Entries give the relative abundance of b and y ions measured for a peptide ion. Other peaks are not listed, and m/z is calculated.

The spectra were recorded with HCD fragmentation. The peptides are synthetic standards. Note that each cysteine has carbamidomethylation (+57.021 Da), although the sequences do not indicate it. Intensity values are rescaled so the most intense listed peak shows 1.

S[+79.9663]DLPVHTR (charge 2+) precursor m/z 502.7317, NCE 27
175.119 [0.02] [y1]
276.167 [0.08] [y2]
283.033 [0.09] [b2]
305.177 [0.48] [y5 2+]
361.719 [0.24] [y6 2+]
396.117 [0.12] [b3]
413.226 [0.11] [y3]
419.233 [0.02] [y7 2+]
512.294 [0.07] [y4]
609.347 [1.00] [y5]
722.431 [0.02] [y6]
729.297 [0.01] [b6]

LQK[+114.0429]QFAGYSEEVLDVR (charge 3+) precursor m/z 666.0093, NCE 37
175.119 [0.17] [y1]
242.150 [0.09] [b2]
274.187 [1.00] [y2]
389.214 [0.14] [y3]
484.288 [0.07] [b3]
502.298 [0.21] [y4]
601.367 [0.23] [y5]
612.346 [0.03] [b4]
730.409 [0.26] [y6]
759.415 [0.04] [b5]
830.452 [0.02] [b6]
859.452 [0.16] [y7]
887.473 [0.03] [b7]
946.484 [0.29] [y8]
1109.547 [0.03] [y9]
1166.569 [0.11] [y10]
1237.606 [0.03] [y11]
1384.674 [0.03] [y12]

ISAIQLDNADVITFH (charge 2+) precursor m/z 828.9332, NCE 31
156.077 [0.76] [y1]
201.123 [0.22] [b2]
272.160 [1.00] [b3]
303.145 [0.43] [y2]
385.245 [0.35] [b4]
404.193 [0.90] [y3]
513.303 [0.27] [b5]
517.277 [0.47] [y4]
616.345 [0.22] [y5]
626.387 [0.06] [b6]
636.815 [0.06] [y11 2+]
693.357 [0.02] [y12 2+]
731.372 [0.18] [y6]
802.409 [0.14] [y7]
916.452 [0.20] [y8]
926.494 [0.02] [b9]
1031.479 [0.49] [y9]
1041.521 [0.02] [b10]
1140.589 [0.02] [b11]
1144.563 [0.51] [y10]
1272.622 [0.27] [y11]
1385.706 [0.06] [y12]
1456.743 [0.02] [y13]

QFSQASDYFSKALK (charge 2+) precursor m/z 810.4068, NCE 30
147.113 [0.30] [y1]
260.197 [0.24] [y2]
276.134 [0.46] [b2]
331.234 [0.31] [y3]
363.166 [0.32] [b3]
428.750 [0.04] [y7 2+]
459.329 [0.17] [y4]
486.263 [0.02] [y8 2+]
491.225 [0.06] [b4]
529.779 [0.03] [y9 2+]
546.361 [0.33] [y5]
562.262 [0.06] [b5]
565.298 [0.07] [y10 2+]
629.327 [0.04] [y11 2+]
672.843 [0.33] [y12 2+]
680.812 [0.04] [b12 2+]
693.429 [0.30] [y6]
737.354 [0.09] [b13 2+]
764.321 [0.03] [b7]
856.493 [0.44] [y7]
927.384 [0.03] [b8]
971.520 [0.30] [y8]
1058.552 [1.00] [y9]
1129.589 [0.82] [y10]
1257.647 [0.17] [y11]
1344.679 [0.78] [y12]
1360.617 [0.03] [b12]
1473.701 [0.05] [b13]
1491.748 [0.04] [y13]

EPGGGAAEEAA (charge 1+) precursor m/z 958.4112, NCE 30
398.167 [0.23] [b5]
469.204 [0.62] [b6]
490.214 [0.23] [y5]
540.241 [1.00] [b7]
669.284 [1.00] [b8]
798.326 [0.69] [b9]
829.369 [0.46] [y10]
869.364 [0.54] [b10]

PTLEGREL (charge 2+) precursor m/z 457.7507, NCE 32
132.102 [0.05] [y1]
199.108 [0.22] [b2]
312.192 [0.02] [b3]
358.701 [0.01] [y6 2+]
392.203 [0.03] [b7 2+]
441.234 [0.01] [b4]
474.267 [0.30] [y4]
603.310 [0.49] [y5]
716.394 [0.82] [y6]
783.400 [0.03] [b7]
817.441 [1.00] [y7]

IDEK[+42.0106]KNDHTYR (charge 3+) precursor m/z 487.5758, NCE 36
175.119 [0.36] [y1]
229.118 [0.18] [b2]
288.648 [0.09] [y4 2+]
338.182 [0.26] [y2]
346.162 [0.04] [y5 2+]
358.161 [0.07] [b3]
403.183 [0.07] [y6 2+]
439.230 [0.55] [y3]
467.230 [0.28] [y7 2+]
552.283 [0.66] [y8 2+]
576.289 [0.91] [y4]
616.805 [0.23] [y9 2+]
674.318 [0.70] [y10 2+]
691.316 [0.34] [y5]
805.359 [1.00] [y6]
933.454 [0.62] [y7]
1103.559 [0.09] [y8]

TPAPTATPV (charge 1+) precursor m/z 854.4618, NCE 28
199.108 [0.09] [b2]
215.139 [0.13] [y2]
270.145 [0.21] [b3]
316.187 [0.08] [y3]
367.198 [0.09] [b4]
468.245 [0.12] [b5]
539.282 [0.39] [b6]
585.324 [0.54] [y6]
640.330 [1.00] [b7]
656.361 [0.09] [y7]
737.383 [0.02] [b8]
753.414 [0.04] [y8]

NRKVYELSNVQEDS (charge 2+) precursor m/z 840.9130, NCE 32
106.050 [0.30] [y1]
221.077 [0.43] [y2]
271.151 [0.28] [b2]
399.246 [0.19] [b3]
478.178 [0.50] [y4]
498.315 [0.60] [b4]
552.793 [0.73] [b9 2+]
602.328 [0.45] [b10 2+]
661.378 [0.43] [b5]
666.357 [0.41] [b11 2+]
730.878 [0.39] [b12 2+]
788.392 [0.44] [b13 2+]
790.421 [1.00] [b6]
903.505 [0.76] [b7]
990.537 [0.40] [b8]
1104.580 [1.00] [b9]
1203.648 [0.93] [b10]
1331.707 [0.20] [b11]